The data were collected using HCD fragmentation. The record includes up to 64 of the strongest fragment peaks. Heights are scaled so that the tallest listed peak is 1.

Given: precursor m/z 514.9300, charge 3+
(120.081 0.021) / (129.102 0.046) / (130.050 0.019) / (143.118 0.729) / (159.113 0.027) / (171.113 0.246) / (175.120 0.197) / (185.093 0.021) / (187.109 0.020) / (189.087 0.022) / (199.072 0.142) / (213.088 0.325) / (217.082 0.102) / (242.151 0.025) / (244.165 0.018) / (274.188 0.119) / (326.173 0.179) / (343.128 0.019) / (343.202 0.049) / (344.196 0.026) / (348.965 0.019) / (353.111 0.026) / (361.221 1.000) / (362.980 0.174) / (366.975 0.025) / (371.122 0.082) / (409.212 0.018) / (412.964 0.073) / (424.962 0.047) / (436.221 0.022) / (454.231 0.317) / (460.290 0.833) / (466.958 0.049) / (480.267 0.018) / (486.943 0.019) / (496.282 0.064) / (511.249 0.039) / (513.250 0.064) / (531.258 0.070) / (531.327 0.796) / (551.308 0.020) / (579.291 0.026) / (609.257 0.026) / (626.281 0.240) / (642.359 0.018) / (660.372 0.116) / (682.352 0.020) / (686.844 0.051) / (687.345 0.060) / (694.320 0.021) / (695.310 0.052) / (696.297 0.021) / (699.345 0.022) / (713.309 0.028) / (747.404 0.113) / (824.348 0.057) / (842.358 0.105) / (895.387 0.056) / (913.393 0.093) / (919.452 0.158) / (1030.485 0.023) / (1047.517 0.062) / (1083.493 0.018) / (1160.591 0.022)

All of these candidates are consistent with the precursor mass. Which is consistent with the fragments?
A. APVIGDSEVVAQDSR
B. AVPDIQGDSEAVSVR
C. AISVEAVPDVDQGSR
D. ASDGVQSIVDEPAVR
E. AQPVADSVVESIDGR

It's B: AVPDIQGDSEAVSVR. Matched b and y fragment ions: 1 for A, 14 for B, 1 for C, 2 for D and 1 for E.

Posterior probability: 99%
Marked peaks:
361.221	y3
460.290	y4
531.327	y5
143.118	a2
213.088	int. PD
454.231	int. PDIQ
171.113	b2
626.281	int. PDIQGD
175.120	y1
326.173	int. PDI
919.452	y9
199.072	int. SE-18
274.188	y2
660.372	y6
747.404	y7
217.082	int. SE
496.282	b5
1047.517	y10
687.345	y13^2+ isotope
686.844	y13^2+
511.249	int. PDIQG
159.113	int. VS-28
344.196	y3-17
242.151	int. IQ
1030.485	y10-17
189.087	int. SE-28
1160.591	y11
185.093	int. PD-28
187.109	int. VS
1083.493	b11
642.359	y6-18